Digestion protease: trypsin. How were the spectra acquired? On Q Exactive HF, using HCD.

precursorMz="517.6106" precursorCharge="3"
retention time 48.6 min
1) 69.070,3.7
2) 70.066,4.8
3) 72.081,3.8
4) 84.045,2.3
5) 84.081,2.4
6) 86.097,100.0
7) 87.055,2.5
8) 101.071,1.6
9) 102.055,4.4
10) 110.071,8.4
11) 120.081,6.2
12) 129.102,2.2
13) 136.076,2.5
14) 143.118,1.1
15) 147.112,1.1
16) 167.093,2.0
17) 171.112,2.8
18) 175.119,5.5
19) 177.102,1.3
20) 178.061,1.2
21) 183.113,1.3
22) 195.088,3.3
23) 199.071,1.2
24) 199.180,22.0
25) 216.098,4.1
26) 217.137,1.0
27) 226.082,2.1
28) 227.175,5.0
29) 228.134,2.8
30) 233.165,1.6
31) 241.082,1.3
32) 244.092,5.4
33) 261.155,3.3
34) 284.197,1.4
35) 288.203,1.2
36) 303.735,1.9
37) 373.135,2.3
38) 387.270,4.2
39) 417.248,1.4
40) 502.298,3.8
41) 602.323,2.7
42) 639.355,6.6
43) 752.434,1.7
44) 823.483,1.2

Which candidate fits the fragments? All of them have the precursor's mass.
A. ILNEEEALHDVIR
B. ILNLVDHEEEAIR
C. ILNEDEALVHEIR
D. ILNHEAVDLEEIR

A - ILNEEEALHDVIR.

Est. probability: 0.99
Fragment annotation: 72.081: imm V, 84.045: imm E-H2O, 86.097: imm L/I, 87.055: imm N, 102.055: imm E, 110.071: imm H, 175.119: y1, 199.180: a2, 216.098: internal-NE-CO, 226.082: internal-NE-H2O, 227.175: b2, 228.134: internal-LN, 244.092: internal-NE, 288.203: y2, 373.135: internal-NEE, 387.270: y3, 502.298: y4, 639.355: y5, 752.434: y6, 823.483: y7